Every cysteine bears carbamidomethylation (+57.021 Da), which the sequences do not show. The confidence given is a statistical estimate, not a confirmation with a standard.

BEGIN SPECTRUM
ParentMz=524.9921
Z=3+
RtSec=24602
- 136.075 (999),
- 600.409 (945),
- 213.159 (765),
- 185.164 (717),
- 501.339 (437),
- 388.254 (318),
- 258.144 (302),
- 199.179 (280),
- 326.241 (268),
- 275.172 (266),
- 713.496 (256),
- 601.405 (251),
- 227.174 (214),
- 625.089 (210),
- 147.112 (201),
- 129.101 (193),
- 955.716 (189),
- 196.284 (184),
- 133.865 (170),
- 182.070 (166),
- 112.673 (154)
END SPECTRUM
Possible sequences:
* VLLLEEYLVLLQK (secure, 99%)
Formula: C76H129N15O20
Mass error: +0.4 ppm
Matched intensity: 82%
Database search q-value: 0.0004
Observed mass: 1571.954 Da
Order not fixed by the main ion series: V1-L2, L4-Y7
Fragment matches: 129.101 is y1-H2O; 136.075 is imm(Y); 147.112 is y1; 185.164 is a2; 199.179 is internal-LL-CO; 213.159 is b2; 227.174 is internal-LL; 258.144 is y2-NH3; 275.172 is y2; 326.241 is b3; 388.254 is y3; 501.339 is y4; 600.409 is y5; 713.496 is y6

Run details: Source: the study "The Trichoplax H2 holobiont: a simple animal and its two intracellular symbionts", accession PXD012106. Sample species: Trichoplax sp. H2. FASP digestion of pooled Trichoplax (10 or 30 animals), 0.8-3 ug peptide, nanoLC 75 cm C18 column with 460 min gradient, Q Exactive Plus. Experimental condition: material: whole animals. Enzyme used for proteolysis: trypsin. The spectra were recorded with HCD fragmentation.